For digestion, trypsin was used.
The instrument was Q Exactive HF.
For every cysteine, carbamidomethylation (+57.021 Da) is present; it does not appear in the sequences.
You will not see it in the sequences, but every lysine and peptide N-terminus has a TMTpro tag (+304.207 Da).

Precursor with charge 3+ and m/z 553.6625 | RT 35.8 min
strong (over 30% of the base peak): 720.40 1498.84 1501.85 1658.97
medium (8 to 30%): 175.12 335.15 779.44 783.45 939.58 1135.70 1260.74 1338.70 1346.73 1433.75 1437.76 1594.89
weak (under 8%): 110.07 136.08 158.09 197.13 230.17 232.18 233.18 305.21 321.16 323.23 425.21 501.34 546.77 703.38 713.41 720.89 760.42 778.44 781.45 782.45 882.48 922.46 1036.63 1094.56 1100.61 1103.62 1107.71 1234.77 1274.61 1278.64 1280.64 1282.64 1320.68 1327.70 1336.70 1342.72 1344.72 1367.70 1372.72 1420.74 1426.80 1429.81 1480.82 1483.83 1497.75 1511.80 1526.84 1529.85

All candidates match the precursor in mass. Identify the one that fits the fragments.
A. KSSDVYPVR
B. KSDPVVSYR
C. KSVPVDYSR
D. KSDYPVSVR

B, which is KSDPVVSYR.

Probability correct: 0.99
What each peak is:
136.08: imm Y
158.09: y1-NH3
175.12: y1
305.21: intact tag
321.16: y2-NH3
425.21: y3
703.38: y6-NH3
720.40: y6
922.46: y8
939.58: b3
1036.63: b4
1107.71: a5
1135.70: b5
1234.77: b6
1658.97: precursor